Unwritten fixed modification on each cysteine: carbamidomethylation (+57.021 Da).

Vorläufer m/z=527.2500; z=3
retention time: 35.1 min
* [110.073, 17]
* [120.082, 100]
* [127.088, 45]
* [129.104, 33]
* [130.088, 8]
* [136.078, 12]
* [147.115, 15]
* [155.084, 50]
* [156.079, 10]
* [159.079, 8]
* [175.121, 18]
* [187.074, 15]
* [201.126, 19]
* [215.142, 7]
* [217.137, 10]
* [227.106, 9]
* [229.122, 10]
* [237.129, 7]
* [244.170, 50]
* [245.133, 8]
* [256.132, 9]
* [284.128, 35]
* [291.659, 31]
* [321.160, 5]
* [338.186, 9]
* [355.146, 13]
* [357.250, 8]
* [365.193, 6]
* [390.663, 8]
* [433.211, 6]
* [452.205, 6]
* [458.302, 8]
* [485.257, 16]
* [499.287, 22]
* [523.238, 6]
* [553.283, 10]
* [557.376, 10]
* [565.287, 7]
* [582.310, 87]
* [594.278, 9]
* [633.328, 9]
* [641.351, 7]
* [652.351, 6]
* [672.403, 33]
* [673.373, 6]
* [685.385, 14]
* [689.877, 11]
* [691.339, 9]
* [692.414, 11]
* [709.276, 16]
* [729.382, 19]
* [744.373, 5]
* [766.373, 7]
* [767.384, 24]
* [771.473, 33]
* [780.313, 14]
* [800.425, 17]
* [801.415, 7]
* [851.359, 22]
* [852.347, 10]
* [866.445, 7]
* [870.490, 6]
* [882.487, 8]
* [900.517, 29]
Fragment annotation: H immonium at 110.073, F immonium at 120.082, Y immonium at 136.078, y(1) at 175.121, y(4) 2+ at 291.659, y(2)-NH3 at 321.160, y(2) at 338.186, b(6) 2+ at 355.146, y(5) 2+ at 365.193, b(7) 2+ at 390.663, y(3) at 485.257, y(4)-NH3 at 565.287, y(4) at 582.310, b(6) at 709.276, y(5) at 729.382, b(7) at 780.313, y(6) at 800.425, b(8) at 851.359
Possible identities:
1. CPHANEAAFPFYR	near certain
Mods: only the fixed ones
Formula: C72H98N20O19S
Monoisotopic mass: 1578.7038 Da
Mass error: +15.4 ppm
Bonds covered: 7 of 12
Protein: CCN family member 1 (CCN1, O00622)
Neutral mass: 1578.728 Da
Termini: one end was not made by the enzyme

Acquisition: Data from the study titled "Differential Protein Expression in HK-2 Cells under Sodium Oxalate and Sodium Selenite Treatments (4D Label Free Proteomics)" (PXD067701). Sample origin: Homo sapiens. Experimental condition: strain: HK-2; material: cells; treatment: sodium oxalate. enzyme=trypsin. Fragmentation was carried out by HCD, with Q Exactive as the instrument.